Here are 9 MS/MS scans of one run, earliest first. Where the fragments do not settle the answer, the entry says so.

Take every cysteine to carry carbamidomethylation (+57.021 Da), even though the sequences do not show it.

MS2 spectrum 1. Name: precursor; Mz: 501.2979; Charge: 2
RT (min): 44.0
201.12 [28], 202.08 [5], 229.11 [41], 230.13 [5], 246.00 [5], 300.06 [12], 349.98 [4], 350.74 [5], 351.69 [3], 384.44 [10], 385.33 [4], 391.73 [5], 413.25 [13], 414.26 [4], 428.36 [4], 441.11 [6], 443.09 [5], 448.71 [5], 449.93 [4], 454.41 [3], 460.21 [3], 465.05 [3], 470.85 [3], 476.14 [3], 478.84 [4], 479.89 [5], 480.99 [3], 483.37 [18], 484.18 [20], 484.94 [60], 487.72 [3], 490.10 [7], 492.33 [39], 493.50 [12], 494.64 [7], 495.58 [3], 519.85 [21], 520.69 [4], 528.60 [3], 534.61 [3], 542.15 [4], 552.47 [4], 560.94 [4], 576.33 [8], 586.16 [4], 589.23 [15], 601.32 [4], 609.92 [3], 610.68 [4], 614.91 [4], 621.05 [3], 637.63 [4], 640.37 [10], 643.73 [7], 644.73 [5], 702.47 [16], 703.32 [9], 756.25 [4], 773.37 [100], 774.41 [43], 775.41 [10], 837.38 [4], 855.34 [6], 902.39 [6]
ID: VEALETLVK
Confidence: near certain, 99%
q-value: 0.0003
Ions assigned: 201.12 -> a2, 229.11 -> b2, 246.00 -> y2, 300.06 -> b3, 413.25 -> b4, 414.26 -> b4 iso1, 460.21 -> y4, 492.33 -> precursor-H2O^2+, 542.15 -> b5, 589.23 -> y5, 702.47 -> y6, 703.32 -> y6 iso1, 773.37 -> y7, 774.41 -> y7 iso1, 837.38 -> b8-H2O, 855.34 -> b8, 902.39 -> y8

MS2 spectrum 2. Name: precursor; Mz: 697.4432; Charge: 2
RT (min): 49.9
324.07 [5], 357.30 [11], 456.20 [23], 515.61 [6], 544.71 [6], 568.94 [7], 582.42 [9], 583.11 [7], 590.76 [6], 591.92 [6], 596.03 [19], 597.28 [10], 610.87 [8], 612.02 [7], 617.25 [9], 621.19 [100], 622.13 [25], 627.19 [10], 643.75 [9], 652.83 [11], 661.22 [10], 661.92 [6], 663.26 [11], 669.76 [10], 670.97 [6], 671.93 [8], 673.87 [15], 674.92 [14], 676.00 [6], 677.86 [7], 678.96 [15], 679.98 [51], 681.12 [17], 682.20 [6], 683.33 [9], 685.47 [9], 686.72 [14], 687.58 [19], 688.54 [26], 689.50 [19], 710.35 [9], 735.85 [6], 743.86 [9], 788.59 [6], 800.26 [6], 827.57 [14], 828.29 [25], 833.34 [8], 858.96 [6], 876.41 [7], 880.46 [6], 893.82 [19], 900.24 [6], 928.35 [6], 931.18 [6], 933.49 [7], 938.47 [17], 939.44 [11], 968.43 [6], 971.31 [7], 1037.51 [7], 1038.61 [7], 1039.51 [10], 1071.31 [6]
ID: KLIAGQVLDVPLK
Confidence: very likely, 90%
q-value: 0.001
Ions assigned: 357.30 -> y3, 456.20 -> y4, 688.54 -> precursor-H2O^2+, 710.35 -> b7, 938.47 -> b9, 939.44 -> b9 iso1, 968.43 -> y9, 1037.51 -> b10, 1039.51 -> y10

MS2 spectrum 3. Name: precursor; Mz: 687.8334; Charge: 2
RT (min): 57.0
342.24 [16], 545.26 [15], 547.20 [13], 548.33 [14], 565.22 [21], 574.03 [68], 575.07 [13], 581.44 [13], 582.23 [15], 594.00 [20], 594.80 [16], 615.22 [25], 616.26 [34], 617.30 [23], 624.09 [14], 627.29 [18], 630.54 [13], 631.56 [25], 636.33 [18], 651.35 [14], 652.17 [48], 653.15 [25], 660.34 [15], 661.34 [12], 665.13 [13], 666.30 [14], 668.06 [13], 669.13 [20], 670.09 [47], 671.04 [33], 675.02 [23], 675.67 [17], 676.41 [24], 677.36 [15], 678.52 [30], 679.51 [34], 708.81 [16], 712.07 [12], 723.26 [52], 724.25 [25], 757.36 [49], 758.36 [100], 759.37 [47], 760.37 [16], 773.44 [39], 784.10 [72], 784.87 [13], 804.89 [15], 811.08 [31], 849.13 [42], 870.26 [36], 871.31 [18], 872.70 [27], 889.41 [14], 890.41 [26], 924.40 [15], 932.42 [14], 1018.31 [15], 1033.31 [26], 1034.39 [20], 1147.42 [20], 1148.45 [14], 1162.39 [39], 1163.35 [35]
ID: LVEYFADEFNK
Confidence: very likely, 90%
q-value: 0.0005
Ions assigned: 342.24 -> b3, 652.17 -> y5, 653.15 -> y5 iso1, 723.26 -> y6, 724.25 -> y6 iso1, 870.26 -> y7, 871.31 -> y7 iso1, 1033.31 -> y8, 1034.39 -> y8 iso1, 1162.39 -> y9, 1163.35 -> y9 iso1

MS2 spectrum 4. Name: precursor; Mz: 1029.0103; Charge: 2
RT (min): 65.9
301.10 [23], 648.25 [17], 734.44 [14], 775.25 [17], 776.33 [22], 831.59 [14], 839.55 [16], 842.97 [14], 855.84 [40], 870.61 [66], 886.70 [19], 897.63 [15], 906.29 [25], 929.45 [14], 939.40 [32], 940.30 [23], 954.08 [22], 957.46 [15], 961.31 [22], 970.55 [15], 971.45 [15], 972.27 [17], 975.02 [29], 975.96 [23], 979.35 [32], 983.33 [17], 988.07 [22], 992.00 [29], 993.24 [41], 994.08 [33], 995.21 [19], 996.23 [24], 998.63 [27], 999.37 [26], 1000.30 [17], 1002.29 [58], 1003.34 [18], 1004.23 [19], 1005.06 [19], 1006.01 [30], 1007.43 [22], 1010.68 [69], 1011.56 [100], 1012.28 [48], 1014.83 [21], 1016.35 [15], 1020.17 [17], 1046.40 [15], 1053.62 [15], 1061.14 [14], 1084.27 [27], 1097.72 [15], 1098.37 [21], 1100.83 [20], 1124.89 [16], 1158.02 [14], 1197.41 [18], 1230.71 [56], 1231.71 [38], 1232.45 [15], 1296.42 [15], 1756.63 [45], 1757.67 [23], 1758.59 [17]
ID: VTTTQTEDELYQSFLPGK
Confidence: very likely, 90%
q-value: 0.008
Ions assigned: 301.10 -> y3, 648.25 -> y6, 776.33 -> y7, 939.40 -> y8, 940.30 -> y8 iso1, 970.55 -> y17-H2O^2+, 979.35 -> y17^2+, 1020.17 -> precursor-H2O^2+, 1296.42 -> y11, 1756.63 -> b15, 1757.67 -> b15 iso1

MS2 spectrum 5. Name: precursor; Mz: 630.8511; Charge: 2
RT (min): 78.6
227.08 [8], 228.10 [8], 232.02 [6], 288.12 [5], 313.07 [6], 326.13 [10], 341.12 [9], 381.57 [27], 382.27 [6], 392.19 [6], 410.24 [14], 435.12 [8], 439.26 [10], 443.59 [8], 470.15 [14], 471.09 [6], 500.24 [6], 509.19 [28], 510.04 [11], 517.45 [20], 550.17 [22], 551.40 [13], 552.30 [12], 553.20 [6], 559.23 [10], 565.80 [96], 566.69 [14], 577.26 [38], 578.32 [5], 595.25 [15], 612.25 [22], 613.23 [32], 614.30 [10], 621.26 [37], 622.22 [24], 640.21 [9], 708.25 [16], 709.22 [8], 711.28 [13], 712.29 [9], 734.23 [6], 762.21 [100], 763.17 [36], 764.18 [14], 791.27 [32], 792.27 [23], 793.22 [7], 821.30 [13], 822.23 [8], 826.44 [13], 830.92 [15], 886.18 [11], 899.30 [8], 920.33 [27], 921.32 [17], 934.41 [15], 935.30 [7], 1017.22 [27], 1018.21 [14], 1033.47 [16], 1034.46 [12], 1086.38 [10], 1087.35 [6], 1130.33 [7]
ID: GGLIEGIADFIR
Confidence: near certain, 99%
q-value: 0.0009
Ions assigned: 288.12 -> y2, 313.07 -> a4, 341.12 -> b4, 435.12 -> y3, 470.15 -> b5, 471.09 -> b5 iso1, 509.19 -> b6-H2O, 510.04 -> b6-H2O iso1, 517.45 -> y9^2+, 550.17 -> y4, 612.25 -> a7, 621.26 -> y5, 640.21 -> b7, 711.28 -> b8, 734.23 -> y6, 791.27 -> y7, 826.44 -> b9, 920.33 -> y8, 921.32 -> y8 iso1, 1033.47 -> y9, 1034.46 -> y9 iso1, 1086.38 -> b11, 1087.35 -> b11 iso1

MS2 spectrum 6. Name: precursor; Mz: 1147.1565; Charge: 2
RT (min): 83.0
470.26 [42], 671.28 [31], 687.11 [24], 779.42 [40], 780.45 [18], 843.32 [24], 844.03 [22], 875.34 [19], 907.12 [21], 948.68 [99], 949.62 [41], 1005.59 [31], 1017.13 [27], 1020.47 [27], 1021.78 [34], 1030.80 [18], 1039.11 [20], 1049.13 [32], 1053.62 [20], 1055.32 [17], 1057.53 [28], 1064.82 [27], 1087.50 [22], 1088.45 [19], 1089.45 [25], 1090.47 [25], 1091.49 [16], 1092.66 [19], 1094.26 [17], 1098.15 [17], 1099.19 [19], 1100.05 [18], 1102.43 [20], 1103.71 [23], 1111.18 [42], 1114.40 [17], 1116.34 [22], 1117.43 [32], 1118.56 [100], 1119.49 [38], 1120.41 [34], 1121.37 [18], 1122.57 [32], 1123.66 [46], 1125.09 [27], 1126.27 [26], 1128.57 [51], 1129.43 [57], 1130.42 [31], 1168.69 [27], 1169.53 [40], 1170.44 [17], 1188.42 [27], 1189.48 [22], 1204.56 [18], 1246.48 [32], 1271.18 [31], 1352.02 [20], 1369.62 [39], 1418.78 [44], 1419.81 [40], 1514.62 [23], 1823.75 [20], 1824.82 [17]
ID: LVANPGCYPTSIQLPLVPLIK
Confidence: very likely, 90%
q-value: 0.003
Ions assigned: 470.26 -> y4, 779.42 -> y7, 780.45 -> y7 iso1, 875.34 -> b8, 948.68 -> y17^2+, 1005.59 -> y18^2+, 1020.47 -> y9, 1055.32 -> b10-H2O, 1418.78 -> y13, 1419.81 -> y13 iso1, 1514.62 -> b14, 1823.75 -> b17, 1824.82 -> b17 iso1

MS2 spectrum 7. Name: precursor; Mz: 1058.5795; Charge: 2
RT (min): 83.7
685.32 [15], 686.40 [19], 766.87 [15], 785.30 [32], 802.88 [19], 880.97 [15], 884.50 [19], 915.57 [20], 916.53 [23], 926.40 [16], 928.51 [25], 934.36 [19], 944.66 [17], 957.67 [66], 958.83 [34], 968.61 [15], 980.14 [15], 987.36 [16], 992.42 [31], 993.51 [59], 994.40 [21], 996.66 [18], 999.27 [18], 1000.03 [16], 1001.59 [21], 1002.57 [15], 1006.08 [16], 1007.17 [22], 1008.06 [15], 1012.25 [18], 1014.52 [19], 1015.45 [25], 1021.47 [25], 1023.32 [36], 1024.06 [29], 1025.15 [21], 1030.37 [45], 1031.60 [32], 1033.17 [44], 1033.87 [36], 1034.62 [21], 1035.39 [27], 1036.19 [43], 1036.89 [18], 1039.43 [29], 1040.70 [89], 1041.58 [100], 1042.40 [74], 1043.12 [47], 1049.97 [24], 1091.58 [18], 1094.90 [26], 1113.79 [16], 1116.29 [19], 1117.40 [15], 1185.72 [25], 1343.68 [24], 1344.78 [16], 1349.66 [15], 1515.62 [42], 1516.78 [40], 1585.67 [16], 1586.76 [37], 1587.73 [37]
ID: SQDTVAGDGTTTVVVLAGALLK
Confidence: toss-up, 60%
Ions assigned: 685.32 -> y7, 1015.45 -> b11-H2O or y21^2+

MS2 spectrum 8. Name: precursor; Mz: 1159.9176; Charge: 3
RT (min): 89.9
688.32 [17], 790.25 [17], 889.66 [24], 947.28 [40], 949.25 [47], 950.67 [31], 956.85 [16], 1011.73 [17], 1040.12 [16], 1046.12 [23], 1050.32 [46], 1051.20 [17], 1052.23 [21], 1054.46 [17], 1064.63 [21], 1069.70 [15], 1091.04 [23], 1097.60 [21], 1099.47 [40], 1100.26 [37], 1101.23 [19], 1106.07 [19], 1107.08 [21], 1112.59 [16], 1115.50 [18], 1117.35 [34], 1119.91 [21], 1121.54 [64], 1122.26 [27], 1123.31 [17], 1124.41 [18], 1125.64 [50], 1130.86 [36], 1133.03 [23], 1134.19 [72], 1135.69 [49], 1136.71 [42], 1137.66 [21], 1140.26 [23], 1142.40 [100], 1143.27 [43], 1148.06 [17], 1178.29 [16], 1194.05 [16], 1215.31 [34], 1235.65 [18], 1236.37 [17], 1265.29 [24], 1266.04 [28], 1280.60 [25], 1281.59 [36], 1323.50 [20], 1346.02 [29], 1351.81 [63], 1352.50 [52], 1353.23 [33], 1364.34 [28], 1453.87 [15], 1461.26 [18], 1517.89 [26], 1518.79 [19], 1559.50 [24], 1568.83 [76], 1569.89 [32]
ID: YRPGVPILSVVVPVLSTDSFDWTCTDETPAR
Confidence: very likely, 90%
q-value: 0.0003
Ions assigned: 688.32 -> y6, 889.66 -> b17^2+, 947.28 -> b18^2+, 949.25 -> y8, 1050.32 -> y9, 1099.47 -> y19^2+, 1112.59 -> b21-H2O^2+, 1121.54 -> b21^2+, 1236.37 -> y10, 1265.29 -> b23^2+, 1280.60 -> b12, 1517.89 -> b27^2+

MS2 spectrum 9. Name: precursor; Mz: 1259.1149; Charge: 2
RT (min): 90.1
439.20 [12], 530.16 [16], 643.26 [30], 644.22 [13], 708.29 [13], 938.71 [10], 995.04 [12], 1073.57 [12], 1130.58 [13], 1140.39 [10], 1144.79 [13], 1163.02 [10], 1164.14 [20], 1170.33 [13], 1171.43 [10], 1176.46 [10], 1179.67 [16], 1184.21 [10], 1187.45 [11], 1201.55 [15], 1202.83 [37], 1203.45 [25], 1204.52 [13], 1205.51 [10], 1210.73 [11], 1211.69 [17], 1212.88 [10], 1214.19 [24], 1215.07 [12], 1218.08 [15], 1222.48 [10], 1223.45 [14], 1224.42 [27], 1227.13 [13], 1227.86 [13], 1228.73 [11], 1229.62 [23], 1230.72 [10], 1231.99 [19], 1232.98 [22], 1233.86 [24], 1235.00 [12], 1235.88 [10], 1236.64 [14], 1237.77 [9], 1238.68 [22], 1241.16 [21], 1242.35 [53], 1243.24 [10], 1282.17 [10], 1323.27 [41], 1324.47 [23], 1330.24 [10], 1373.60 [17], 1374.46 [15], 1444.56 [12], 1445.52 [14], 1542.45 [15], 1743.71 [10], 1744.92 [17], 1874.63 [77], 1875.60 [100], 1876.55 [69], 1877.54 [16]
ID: LDMVAIPDFAAGAMENYGLVTYR
Confidence: very likely, 90%
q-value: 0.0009
Ions assigned: 439.20 -> y3, 530.16 -> b5, 643.26 -> b6, 644.22 -> b6 iso1, 708.29 -> y6, 1073.57 -> b10, 1201.55 -> b12, 1202.83 -> y22^2+, 1373.60 -> y12, 1374.46 -> y12 iso1, 1444.56 -> y13, 1874.63 -> y17, 1875.60 -> y17 iso1

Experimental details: The peptides come from proteins digested with trypsin. For these spectra the fragmentation method was CID. Fragments were measured at unit resolution, so match them within 0.5 m/z.